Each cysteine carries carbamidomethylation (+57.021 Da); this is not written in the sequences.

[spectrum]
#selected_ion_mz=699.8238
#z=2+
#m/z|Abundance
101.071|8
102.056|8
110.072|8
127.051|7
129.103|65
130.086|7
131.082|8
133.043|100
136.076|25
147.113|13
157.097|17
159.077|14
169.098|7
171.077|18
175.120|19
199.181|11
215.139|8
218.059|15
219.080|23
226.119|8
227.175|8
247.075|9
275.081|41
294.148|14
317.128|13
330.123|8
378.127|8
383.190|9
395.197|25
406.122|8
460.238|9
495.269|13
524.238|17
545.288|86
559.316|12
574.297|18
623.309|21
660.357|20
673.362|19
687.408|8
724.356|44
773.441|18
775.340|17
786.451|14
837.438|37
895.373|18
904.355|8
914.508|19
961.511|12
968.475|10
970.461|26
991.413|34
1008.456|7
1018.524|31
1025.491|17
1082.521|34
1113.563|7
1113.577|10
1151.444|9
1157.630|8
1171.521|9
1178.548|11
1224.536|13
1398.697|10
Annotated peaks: 147.11 [y1], 294.15 [y2], 395.20 [y3], 524.24 [y4], 623.31 [y5], 724.36 [y6], 837.44 [y7], 968.48 [y8], 1025.49 [y9], 1082.52 [y10], 157.10 [b2], 317.13 [b3], 130.09 [y1-NH3], 460.24 [y4-CH4SO], 660.36 [y6-CH4SO], 773.44 [y7-CH4SO], 1018.52 [y10-CH4SO], 1178.55 [y11-CH4SO], 1224.54 [y11-H2O], 129.10 [a2], 275.08 [int(CGG)], 406.12 [int(CGGM)], 102.06 [imm(E)], 133.04 [imm(C(cam))]
Top candidate: GVCGGMLTVETM(+15.99)K (very strong, 99%)
Mods: oxidation on M12; Calculated monoisotopic mass: 1397.6353 Da; Share of listed intensity explained: 50%; Protein: Peptidase M20/M25/M40, putative (Tb06.28F21.350, Q581E8); Position in protein: 210-222; Organism: Trypanosoma brucei; Precursor neutral mass: 1397.633 Da

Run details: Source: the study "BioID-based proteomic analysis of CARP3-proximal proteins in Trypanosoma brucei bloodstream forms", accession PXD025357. Organism: Trypanosoma brucei. Conditions of this sample: material: cells; time: bloodstream form. The protease used was trypsin. Which instrument? Q Exactive. Note that fragments of known charge are reported as if singly charged.